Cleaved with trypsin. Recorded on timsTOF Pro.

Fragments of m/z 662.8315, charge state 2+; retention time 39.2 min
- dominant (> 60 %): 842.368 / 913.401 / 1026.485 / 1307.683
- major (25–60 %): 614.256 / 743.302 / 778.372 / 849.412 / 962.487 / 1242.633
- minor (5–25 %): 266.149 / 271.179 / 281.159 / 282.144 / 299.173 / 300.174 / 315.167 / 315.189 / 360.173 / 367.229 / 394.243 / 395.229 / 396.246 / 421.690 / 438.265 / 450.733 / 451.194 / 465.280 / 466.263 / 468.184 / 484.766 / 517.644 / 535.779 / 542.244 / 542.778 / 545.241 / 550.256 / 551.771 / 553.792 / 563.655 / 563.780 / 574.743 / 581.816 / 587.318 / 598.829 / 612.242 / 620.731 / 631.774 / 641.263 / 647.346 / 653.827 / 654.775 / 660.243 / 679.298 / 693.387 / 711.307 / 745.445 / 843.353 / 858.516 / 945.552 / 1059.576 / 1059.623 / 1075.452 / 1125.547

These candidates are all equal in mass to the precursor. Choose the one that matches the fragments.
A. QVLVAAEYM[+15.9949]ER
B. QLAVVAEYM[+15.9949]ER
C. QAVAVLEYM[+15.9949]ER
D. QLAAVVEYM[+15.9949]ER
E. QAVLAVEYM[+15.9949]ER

The answer is E.

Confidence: 0.99
Labelled peaks: y7 at 913.401; y6 at 842.368; y8 at 1026.485; y5 at 743.302; y8-CH4SO at 962.487; y6-CH4SO at 778.372; y4 at 614.256; parent-H2O^2 at 653.827; b4-NH3 at 395.229; b5-NH3 at 466.263; b5-H2O at 465.280; b3-NH3 at 282.144; y5-CH4SO at 679.298; y4-CH4SO at 550.256; y6^2 at 421.690; y9 at 1125.547; b3 at 299.173; b3-H2O at 281.159; b4-H2O at 394.243; b7-H2O at 693.387; y3 at 451.194; a3 at 271.179